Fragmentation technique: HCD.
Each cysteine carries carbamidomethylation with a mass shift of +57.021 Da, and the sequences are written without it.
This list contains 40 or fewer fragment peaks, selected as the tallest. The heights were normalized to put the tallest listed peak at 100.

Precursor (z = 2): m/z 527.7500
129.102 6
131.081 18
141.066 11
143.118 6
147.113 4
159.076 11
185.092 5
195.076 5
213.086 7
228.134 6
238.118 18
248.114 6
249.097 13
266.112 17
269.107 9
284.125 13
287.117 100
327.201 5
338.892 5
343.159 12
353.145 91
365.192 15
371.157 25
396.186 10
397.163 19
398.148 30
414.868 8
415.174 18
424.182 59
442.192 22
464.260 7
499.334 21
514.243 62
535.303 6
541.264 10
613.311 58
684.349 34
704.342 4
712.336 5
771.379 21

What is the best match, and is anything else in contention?
1. [Gln->pyro-Glu]-QTASAVVQHM, probability 99%

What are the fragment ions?
y2	287.117
y3	415.174
y4	514.243
y5	613.311
y6	684.349
y7	771.379
b2	213.086
b3	284.125
b4	371.157
b5	442.192
b6	541.264
y2-H2O	269.107
y3-H2O	397.163
y3-NH3	398.148
b2-H2O	195.076
b3-H2O	266.112
b4-H2O	353.145
b5-H2O	424.182
a2	185.092
a4	343.159
AS-CO internal	131.081
AS-H2O internal	141.066
AS internal	159.076
VQ internal	228.134
VVQ internal	327.201
VQH internal	365.192
VVQH internal	464.260

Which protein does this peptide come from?
Splicing factor 3B subunit 1 (SF3B1, O75533), residues 1186 to 1195.

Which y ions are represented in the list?
y2, y3, y4, y5, y6 and y7.